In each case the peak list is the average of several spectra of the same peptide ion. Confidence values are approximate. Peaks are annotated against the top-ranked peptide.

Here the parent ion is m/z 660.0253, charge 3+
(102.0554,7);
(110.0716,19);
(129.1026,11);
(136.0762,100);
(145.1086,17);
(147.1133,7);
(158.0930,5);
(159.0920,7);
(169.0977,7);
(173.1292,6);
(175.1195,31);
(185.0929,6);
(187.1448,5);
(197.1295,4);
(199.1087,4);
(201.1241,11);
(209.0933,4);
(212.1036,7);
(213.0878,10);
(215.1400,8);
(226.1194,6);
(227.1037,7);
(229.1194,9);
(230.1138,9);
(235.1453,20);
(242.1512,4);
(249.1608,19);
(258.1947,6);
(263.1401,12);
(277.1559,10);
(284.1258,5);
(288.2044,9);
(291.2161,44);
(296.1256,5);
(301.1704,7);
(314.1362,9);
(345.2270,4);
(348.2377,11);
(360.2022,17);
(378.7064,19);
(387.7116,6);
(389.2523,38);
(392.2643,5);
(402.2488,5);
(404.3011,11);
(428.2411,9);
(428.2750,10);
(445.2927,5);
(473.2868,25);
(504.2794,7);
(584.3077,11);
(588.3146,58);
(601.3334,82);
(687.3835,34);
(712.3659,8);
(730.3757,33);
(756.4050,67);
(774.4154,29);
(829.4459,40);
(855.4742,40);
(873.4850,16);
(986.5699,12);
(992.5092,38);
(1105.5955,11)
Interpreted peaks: 136.08 (Imm-Y) | 601.33 (y5) | 756.41 (b6-H2O) | 588.31 (b4) | 855.47 (b7-H2O) | 829.45 (y7) | 389.25 (y3) | 992.51 (y8) | 687.38 (b5) | 730.38 (y6) | 175.12 (y1) | 774.42 (b6) | 473.29 (b3) | 235.15 (internal-YV-CO) | 249.16 (internal-IY-CO) | 360.20 (b2) | 145.11 (tag ion) | 873.49 (b7) | 986.57 (b8) | 263.14 (internal-YV) | 1105.60 (y9) | 584.31 (y5-NH3) | 201.12 (internal-ID-CO) | 277.16 (internal-IY) | 213.09 (internal-PD) | 229.12 (internal-ID) | 314.14 (internal-PDT) | 288.20 (y2) | 215.14 (internal-TL) | 712.37 (y6-H2O) | 301.17 (y5^2) | 102.06 (Imm-E) | 504.28 (y4) | 227.10 (internal-EP) | 185.09 (internal-PD-CO) | 445.29 (a3) | 158.09 (y1-NH3) | 187.14 (internal-TL-CO) | 296.13 (internal-PDT-H2O) | 197.13 (internal-TL-H2O) | 209.09 (internal-EP-H2O) | 242.15 (internal-QI) | 199.11 (internal-EP-CO)
Best hit: (+144.10)-SQIDVSVIYVEPDTLR
Estimated confidence: 0.99
Mods: an iTRAQ 4-plex tag on the N-terminus
Intensity explained: 81%
Backbone bonds with an ion: 14 of 15
Order not fixed by the main ion series: S1-Q2

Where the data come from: Sample from Plasmodium falciparum. Frag. method: HCD.